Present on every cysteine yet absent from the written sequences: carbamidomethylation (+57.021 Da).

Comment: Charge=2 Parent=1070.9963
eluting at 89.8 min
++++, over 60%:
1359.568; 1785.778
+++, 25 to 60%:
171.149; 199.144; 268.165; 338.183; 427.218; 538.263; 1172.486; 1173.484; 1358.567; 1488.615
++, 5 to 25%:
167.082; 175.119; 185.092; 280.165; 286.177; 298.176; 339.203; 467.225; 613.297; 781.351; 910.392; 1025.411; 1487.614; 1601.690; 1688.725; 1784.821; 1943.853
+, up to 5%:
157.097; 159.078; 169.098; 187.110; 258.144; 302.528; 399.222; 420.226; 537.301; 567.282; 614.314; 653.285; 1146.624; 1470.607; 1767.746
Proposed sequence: VVSAPSLEWFDEQDAEYR [98%]
Modified residues: none | Theoretical neutral mass: 2139.9749 Da | Error: +1.5 ppm | Share of listed intensity explained: 66% | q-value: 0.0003 | Neutral mass: 2139.978 Da
Annotated peaks:
* 175.119 = y1
* 338.183 = y2
* 467.225 = y3
* 538.263 = y4
* 653.285 = y5
* 781.351 = y6
* 910.392 = y7
* 1025.411 = y8
* 1172.486 = y9
* 1358.567 = y10
* 1487.614 = y11
* 199.144 = b2
* 286.177 = b3
* 1767.746 = y14-NH3
* 268.165 = b3-H2O
* 339.203 = b4-H2O
* 171.149 = a2
* 157.097 = PS-CO internal
* 159.078 = SA internal
* 167.082 = PS-H2O internal
* 169.098 = AP internal
* 185.092 = PS internal
* 187.110 = VS internal
* 258.144 = VSA internal
* 280.165 = PSL-H2O internal
* 298.176 = PSL internal
* 427.218 = PSLE internal
* 613.297 = PSLEW internal
* 1173.484 = y9 13C

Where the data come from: The sample comes from Microbacterium sp. Recorded for this sample: strain: HG3. Proteins were subjected to digestion with trypsin. Instrument for these spectra: Q Exactive HF.